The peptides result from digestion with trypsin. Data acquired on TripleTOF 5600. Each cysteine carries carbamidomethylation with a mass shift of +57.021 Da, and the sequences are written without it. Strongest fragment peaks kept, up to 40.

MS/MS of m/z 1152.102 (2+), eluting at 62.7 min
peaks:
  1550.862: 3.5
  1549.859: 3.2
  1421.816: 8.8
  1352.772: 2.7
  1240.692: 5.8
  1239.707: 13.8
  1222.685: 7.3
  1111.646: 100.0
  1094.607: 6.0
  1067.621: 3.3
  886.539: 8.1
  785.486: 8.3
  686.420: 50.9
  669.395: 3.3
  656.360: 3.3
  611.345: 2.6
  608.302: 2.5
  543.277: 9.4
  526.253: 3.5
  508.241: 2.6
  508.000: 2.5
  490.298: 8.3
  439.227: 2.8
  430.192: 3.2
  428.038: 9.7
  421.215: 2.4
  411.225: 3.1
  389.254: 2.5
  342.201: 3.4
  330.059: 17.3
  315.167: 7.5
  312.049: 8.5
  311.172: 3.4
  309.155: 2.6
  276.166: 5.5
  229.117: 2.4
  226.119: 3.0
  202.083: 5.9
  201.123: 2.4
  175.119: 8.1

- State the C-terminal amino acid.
  R (arginine).

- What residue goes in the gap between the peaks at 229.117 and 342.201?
  The step is 113.084; leucine or isoleucine (L/I) has residue mass 113.084 and matches it.

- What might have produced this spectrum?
  1. IDISNLQS[Phospho]LQPGATVPVTLTR [99%]

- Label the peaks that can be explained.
  1111.646,y(11)
686.420,y(6)
1239.707,y(12)
543.277,b(5)
1421.816,y(14)-H3PO4
785.486,y(7)
490.298,y(4)
886.539,y(8)
175.119,y(1)
315.167,int ISN
1222.685,y(12)-NH3
202.083,int SN
276.166,y(2)
526.253,b(5)-NH3
1550.862,y(15)-H3PO4 isotope
342.201,b(3)
656.360,b(6)
669.395,y(6)-NH3
1549.859,y(15)-H3PO4
430.192,int DISN
411.225,b(4)-H2O
226.119,int QP
611.345,y(12)-H2O^2+
389.254,y(3)
201.123,a(2)
229.117,b(2)

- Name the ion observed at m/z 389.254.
  The annotation at m/z 389.254 is y(3), which stands for the last 3 residues (LTR), charge 1+.

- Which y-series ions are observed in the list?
  y1, y2, y3, y4, y6, y7, y8, y11 and y12.

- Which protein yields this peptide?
  Aconitate hydratase (acnA, A0A486SD56), residues 835 to 855; the same sequence is also encoded elsewhere (other genes: 3).